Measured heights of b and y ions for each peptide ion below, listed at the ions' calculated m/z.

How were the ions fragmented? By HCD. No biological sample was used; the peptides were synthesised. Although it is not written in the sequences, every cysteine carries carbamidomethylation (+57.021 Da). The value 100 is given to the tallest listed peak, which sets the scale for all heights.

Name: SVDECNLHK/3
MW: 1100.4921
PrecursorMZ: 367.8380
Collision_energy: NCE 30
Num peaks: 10
147.113 100 y(1)
187.108 35 b(2)
284.172 62 y(2)
336.168 34 y(5)(2+)
397.256 24 y(3)
400.690 8 y(6)(2+)
458.203 34 y(7)(2+)
511.299 33 y(4)
671.329 95 y(5)
915.399 9 y(7)

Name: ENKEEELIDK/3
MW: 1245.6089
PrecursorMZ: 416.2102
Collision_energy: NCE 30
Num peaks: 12
147.113 61 y(1)
188.116 3 y(3)(2+)
244.658 6 y(4)(2+)
262.140 100 y(2)
372.188 11 b(3)
375.224 80 y(3)
488.308 42 y(4)
502.269 10 y(8)(2+)
617.350 17 y(5)
630.273 7 b(5)
746.393 4 y(6)
875.436 4 y(7)

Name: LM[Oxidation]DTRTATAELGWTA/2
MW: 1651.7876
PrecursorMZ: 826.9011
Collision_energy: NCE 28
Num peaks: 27
191.103 40 y(2)
261.127 5 b(2)
376.154 4 b(3)
377.182 11 y(3)
434.203 2 y(4)
453.721 3 b(8)(2+)
477.201 1 b(4)
489.240 7 b(9)(2+)
547.287 6 y(5)
553.761 46 b(10)(2+)
610.303 16 b(11)(2+)
633.302 3 b(5)
638.814 30 b(12)(2+)
639.328 12 y(12)(2+)
676.330 2 y(6)
731.853 19 b(13)(2+)
734.350 3 b(6)
747.367 1 y(7)
782.377 19 b(14)(2+)
805.387 10 b(7)
906.435 12 b(8)
977.472 20 b(9)
1106.515 51 b(10)
1219.599 42 b(11)
1276.620 100 b(12)
1392.675 5 y(13)
1462.699 16 b(13)

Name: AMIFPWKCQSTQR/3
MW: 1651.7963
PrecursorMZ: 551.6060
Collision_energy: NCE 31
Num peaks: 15
175.119 11 y(1)
203.085 30 b(2)
303.178 2 y(2)
316.169 9 b(3)
454.224 10 y(7)(2+)
491.257 9 y(4)
547.264 14 y(8)(2+)
595.790 100 y(9)(2+)
669.325 45 y(10)(2+)
725.867 9 y(11)(2+)
779.346 19 y(6)
874.464 2 b(7)
907.441 17 y(7)
1093.521 8 y(8)
1190.573 8 y(9)